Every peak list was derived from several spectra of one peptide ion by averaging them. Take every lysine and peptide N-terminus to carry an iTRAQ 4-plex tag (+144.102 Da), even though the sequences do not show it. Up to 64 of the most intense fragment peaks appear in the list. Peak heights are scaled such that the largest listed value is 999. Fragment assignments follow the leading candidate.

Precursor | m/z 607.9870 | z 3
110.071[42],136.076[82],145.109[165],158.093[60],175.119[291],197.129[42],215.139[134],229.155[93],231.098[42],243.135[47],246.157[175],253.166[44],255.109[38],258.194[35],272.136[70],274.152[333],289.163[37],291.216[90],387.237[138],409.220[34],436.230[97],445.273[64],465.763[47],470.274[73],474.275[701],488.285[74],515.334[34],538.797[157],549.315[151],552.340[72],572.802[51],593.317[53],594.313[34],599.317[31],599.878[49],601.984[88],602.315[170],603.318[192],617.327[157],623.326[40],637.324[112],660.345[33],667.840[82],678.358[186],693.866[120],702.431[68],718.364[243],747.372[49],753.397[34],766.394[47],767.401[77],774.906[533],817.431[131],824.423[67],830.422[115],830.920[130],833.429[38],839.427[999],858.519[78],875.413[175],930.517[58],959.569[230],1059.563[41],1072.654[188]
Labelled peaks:
tag ion: 145.11
y1-NH3: 158.09
y1: 175.12
int(IT-H2O): 197.13
int(IT): 215.14
int(TE): 231.10
int(EL): 243.14
a1: 246.16
y2-NH3: 272.14
b1: 274.15
y2: 289.16
b2: 387.24
y6-NH3++: 409.22
y3: 436.23
y7-NH3++: 465.76
b3-H2O: 470.27
y7++: 474.28
b3: 488.29
y8++: 538.80
y4: 549.32
b8++: 572.80
y9-H2O++: 594.31
b4-H2O: 599.32
parent-H2O+++: 601.98
parent-NH3+++: 602.32
y9++: 603.32
b4: 617.33
b9++: 637.32
y5-H2O: 660.35
y10++: 667.84
y5: 678.36
b10++: 693.87
y11++: 718.36
y12-NH3++: 766.39
b11++: 767.40
y12++: 774.91
y6-NH3: 817.43
b12++: 824.42
b6: 875.41
y7-NH3: 930.52
y8-NH3: 1059.56
First choice: EITEEELRELFNR
Match confidence: confident, 99%
Alternatives: -
Monoisotopic mass: 1820.9390 Da; Residues whose order the peaks leave open: L7-R8

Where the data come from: The sample originates from Plasmodium falciparum. MS/MS fragmentation: HCD.